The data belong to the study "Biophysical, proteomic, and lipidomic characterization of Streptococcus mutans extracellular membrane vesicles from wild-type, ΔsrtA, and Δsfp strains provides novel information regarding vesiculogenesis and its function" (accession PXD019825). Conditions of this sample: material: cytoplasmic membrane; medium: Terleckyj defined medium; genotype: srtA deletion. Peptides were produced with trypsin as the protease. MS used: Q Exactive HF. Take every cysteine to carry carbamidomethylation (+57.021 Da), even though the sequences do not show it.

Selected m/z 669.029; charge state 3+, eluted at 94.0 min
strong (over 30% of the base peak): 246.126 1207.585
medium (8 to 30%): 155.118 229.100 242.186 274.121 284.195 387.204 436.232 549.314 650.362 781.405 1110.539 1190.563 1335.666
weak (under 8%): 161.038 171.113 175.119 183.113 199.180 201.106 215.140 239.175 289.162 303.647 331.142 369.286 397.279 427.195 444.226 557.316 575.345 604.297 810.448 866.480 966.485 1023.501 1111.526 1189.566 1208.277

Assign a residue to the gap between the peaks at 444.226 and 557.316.
Peak-to-peak difference 113.090; matches leucine or isoleucine (L/I), residue mass 113.084.

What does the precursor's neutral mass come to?
A neutral mass of 2004.065 Da follows from (m/z − 1.00728) × 3.

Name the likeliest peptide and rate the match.
CLLGLIKPSGGQMTLFGGR (confidence 99%)

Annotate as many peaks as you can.
m/z 171.113: int. LG
m/z 175.119: y1
m/z 215.140: int. TL
m/z 242.186: int. IK
m/z 246.126: a2
m/z 274.121: b2
m/z 284.195: int. LLG
m/z 289.162: y3
m/z 387.204: b3
m/z 397.279: int. LLGL
m/z 427.195: int. PSGGQ
m/z 436.232: y4
m/z 444.226: b4
m/z 549.314: y5
m/z 557.316: b5
m/z 604.297: y12(2+)
m/z 650.362: y6
m/z 781.405: y7
m/z 866.480: y17(2+)
m/z 966.485: y9
m/z 1023.501: y10
m/z 1110.539: y11
m/z 1189.566: y12-18
m/z 1190.563: y12-17
m/z 1207.585: y12
m/z 1335.666: y13

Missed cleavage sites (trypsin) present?
It has none.